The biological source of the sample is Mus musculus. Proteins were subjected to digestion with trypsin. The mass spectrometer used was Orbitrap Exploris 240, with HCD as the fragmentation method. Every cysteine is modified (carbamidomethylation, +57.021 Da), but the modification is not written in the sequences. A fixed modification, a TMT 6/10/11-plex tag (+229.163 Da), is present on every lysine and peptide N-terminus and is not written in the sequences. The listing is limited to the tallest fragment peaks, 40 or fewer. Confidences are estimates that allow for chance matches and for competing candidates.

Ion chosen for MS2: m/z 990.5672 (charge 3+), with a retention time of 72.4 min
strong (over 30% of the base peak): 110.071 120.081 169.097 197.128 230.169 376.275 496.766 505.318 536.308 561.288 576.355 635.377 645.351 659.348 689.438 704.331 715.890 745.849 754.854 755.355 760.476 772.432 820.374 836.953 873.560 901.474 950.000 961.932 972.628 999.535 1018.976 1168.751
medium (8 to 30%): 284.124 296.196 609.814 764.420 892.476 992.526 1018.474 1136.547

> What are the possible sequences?
1. AWRHPDEPVLLEEPVVLALAEK	firm

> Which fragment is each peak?
- 110.071: Imm-H
- 197.128: int(PV)
- 230.169: cleaved tag
- 296.196: int(PVV)
- 376.275: y1
- 496.766: b6^2
- 505.318: y2
- 561.288: b7^2
- 576.355: y3
- 609.814: b8^2
- 659.348: b9^2
- 689.438: y4
- 715.890: b10^2
- 760.476: y5
- 772.432: b11^2
- 836.953: b12^2
- 873.560: y6
- 892.476: b13-H2O^2
- 901.474: b13^2
- 950.000: b14^2
- 972.628: y7
- 992.526: b6
- 999.535: b15^2
- 1168.751: y9

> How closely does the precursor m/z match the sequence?
Calculation gives m/z 990.5670, hence an error of +0.2 ppm.

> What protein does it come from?
Aldo-keto reductase family 1 member A1 (Akr1a1, Q9JII6), residues 219 to 240.

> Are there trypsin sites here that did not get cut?
Cleavage was missed after R3, for a total of 1.

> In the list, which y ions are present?
y1, y2, y3, y4, y5, y6, y7 and y9.